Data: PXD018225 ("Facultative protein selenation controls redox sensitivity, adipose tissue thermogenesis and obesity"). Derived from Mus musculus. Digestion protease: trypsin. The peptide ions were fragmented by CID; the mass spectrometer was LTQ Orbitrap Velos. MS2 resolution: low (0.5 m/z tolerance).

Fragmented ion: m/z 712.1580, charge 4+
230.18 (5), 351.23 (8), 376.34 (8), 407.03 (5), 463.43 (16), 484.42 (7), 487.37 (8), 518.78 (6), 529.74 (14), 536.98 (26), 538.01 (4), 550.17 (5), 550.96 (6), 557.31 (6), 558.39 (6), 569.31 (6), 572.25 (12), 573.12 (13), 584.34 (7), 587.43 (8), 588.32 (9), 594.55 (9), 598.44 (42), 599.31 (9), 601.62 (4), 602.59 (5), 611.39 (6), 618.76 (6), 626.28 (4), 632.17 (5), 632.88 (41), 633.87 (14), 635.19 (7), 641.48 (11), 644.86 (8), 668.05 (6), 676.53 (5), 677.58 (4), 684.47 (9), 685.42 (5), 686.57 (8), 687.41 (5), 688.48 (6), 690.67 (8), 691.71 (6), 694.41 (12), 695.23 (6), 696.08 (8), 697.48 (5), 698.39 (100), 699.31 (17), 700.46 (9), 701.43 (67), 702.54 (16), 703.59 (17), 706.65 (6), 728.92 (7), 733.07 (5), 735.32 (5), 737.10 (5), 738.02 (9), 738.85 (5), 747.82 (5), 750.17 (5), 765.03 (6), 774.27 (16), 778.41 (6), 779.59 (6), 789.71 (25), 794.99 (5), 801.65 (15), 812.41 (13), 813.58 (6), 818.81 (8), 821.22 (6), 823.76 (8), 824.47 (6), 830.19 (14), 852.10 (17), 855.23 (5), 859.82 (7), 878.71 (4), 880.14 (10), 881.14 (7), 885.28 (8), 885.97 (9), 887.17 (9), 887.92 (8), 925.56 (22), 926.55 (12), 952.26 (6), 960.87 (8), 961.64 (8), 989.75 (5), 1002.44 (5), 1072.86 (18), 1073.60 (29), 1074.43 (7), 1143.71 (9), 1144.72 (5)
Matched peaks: y4 (701.43); b7 (925.56); y10++ (852.10); y4 isotope (702.54); b13++ (830.19); b6 (812.41); b7 isotope (926.55); b9++ (572.25); y9++ (738.02); y6++ (594.55); b9 (1143.71); y4-NH3 (684.47); y3-NH3 (587.43); y12++ (960.87); y4++ (351.23); y11++ (887.92); y1 (376.34); b4 (584.34); b6 isotope (813.58); b9 isotope (1144.72); y4-NH3 isotope (685.42)
Candidate sequences:
1) (tmt)-ILGADLIFAC(nem)GETEK(tmt)PEVK(tmt): very high, 99%
Modified residues: a TMT 6/10/11-plex tag on the N-terminus, N-ethylmaleimide on C10, a TMT 6/10/11-plex tag on K15 and a TMT 6/10/11-plex tag on K19 | Formula: C121[13C]12H216N25[15N]3O37S | Calculated mass: 2844.5916 Da | Precursor mass error: +4.0 ppm | Explained intensity: 25% | Backbone bonds with an ion: 9 of 18 | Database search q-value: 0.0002 | Source protein: Microtubule-actin cross-linking factor 1, isoforms 6/7 (Macf1, Q69ZZ9)